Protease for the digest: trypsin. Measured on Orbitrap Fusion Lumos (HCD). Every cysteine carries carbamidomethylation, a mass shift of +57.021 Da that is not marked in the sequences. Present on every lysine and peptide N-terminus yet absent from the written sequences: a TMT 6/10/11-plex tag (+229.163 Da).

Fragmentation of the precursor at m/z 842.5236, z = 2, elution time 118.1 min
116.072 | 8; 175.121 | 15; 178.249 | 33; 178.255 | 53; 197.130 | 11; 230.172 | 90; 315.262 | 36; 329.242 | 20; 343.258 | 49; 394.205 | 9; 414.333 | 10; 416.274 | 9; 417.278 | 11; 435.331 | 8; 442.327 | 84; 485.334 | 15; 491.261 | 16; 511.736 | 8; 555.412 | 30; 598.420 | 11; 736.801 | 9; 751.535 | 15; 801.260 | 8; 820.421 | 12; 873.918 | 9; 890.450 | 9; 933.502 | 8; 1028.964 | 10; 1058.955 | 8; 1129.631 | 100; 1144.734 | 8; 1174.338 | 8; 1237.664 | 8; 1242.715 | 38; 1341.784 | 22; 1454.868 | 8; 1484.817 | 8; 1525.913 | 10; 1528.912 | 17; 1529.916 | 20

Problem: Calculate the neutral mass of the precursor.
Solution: 1683.033 Da, obtained as 2 × (m/z − 1.00728).

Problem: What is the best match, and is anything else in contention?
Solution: LVIPVLSLETGGTR
Confidence: secure

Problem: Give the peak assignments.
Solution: 175.121 = y1; 197.130 = internal PV; 230.172 = tag ion; 315.262 = a1; 343.258 = b1; 414.333 = a2; 442.327 = b2; 491.261 = y5; 555.412 = b3; 751.535 = b5; 820.421 = y8; 933.502 = y9; 1129.631 = y11; 1242.715 = y12; 1341.784 = y13

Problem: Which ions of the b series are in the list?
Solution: b1, b2, b3 and b5.

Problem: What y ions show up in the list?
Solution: y1, y5, y8, y9, y11, y12 and y13.